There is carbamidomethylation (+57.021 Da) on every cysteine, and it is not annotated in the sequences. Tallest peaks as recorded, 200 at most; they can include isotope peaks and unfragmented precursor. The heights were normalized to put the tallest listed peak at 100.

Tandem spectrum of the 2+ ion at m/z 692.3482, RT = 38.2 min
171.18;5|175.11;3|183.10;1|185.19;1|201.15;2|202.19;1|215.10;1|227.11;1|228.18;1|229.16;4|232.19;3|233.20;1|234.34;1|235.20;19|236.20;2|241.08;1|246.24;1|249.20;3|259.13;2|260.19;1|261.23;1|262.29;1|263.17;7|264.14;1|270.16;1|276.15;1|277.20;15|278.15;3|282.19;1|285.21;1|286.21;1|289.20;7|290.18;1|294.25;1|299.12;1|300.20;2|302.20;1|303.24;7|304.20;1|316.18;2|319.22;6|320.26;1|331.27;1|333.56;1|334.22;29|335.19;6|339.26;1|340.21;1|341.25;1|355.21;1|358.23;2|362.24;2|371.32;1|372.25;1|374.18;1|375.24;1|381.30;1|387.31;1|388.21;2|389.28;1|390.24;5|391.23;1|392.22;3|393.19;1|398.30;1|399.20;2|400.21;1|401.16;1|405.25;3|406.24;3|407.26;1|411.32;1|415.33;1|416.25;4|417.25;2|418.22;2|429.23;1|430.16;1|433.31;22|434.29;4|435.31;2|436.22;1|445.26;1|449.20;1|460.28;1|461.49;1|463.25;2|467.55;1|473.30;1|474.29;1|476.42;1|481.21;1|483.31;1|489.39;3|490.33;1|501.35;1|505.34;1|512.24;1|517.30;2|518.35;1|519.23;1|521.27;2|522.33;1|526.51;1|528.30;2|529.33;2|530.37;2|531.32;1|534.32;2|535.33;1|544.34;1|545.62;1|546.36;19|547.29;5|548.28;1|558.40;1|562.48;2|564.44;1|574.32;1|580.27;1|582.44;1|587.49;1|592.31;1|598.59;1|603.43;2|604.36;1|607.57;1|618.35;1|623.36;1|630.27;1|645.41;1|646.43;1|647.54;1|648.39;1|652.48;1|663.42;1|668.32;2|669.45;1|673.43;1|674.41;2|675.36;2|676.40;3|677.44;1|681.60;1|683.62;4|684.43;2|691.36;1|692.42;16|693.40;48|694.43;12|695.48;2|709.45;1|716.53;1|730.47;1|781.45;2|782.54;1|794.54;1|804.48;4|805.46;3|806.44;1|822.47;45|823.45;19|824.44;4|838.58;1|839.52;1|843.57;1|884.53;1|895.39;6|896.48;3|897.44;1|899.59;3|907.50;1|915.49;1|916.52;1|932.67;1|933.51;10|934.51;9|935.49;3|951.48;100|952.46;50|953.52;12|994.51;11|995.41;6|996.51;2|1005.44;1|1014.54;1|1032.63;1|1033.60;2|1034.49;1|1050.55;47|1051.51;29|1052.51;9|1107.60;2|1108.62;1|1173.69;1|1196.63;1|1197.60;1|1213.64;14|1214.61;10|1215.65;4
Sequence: GLYVEEFLNSGR
Probability correct: 0.99
Could also be: none
Mods: none
Formula: C62H94N16O20
Calculated mass: 1382.6830 Da
Precursor mass error: -0.9 ppm
Observed mass: 1382.682 Da
Residues whose order the peaks leave open: G1-L2, E6-F7, L8-N9
Peaks accounted for: 951.48 = y8, 952.46 = y8 isotope, 1050.55 = y9, 822.47 = y7, 1051.51 = y9 isotope, 334.22 = b3, 433.31 = y4 or b4, 546.36 = y5, 823.45 = y7 isotope, 1213.64 = y10, 1214.61 = y10 isotope, 933.51 = b8-H2O or y8-H2O, 319.22 = y3, 547.29 = y5 isotope, 171.18 = b2, 804.48 = y7-H2O, 405.25 = a4, 175.11 = y1, 232.19 = y2, 676.40 = y6-NH3, 1033.60 = y9-NH3, 675.36 = y6-H2O, 562.48 = b5, 1034.49 = y9-NH3 isotope, 677.44 = y6-NH3 isotope

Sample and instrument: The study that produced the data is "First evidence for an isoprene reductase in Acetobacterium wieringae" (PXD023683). Experimental condition: organism: enrichment culture (Acetobacterium wieringae and Comamonas sp.); material: cells; medium: H2/bicarbonate minimal medium; treatment: isoprene; time: 10 days. The peptides come from proteins digested with trypsin. Acquired on Orbitrap Fusion Lumos with HCD. Fragment tolerance: 0.5 m/z.